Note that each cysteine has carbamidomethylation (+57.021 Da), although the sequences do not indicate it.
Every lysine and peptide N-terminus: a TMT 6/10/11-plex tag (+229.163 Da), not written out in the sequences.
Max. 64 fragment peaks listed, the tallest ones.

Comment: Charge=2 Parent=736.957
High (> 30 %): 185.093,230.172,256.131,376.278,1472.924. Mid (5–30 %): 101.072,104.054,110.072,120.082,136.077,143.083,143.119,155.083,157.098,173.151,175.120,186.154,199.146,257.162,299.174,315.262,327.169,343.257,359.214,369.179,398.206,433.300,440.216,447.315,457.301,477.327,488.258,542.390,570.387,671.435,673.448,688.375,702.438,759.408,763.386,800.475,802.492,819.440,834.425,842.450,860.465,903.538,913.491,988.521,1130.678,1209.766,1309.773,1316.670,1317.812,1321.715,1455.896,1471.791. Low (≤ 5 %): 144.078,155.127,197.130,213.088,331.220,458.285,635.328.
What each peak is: y1 +K (376.278), y2 +T (477.327), y4 +PV (673.448), y5 +E (802.492), y6 +T (903.538), y8 +NL (1130.678), b1 +L (343.257), b2 +N (457.301), b3 +L (570.387), b4 +T (671.435), b5 +E (800.475), a1 (315.262), a3 (542.390), parent (1472.924), tag ion (230.172)
Proposed sequence: LNLTEPVTK, 0.99
Mods: only the fixed ones | Monoisotopic mass: 1471.9016 Da | Backbone bonds with an ion: 7 of 8 | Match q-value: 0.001 | Source protein: Cytochrome c oxidase subunit 2 (ctaC, Q0KES8) | Neutral mass: 1471.899 Da | Cleavage: one end was not made by the enzyme | Stretches of unproven order: P6-V7

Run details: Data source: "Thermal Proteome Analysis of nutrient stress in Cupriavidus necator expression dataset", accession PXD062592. Source species: Cupriavidus necator H16. Conditions of this sample: strain: H16; material: cells. Proteolysis: trypsin. The instrument used was Q Exactive. Fragments with a clear isotope pattern were recalculated as singly charged ions.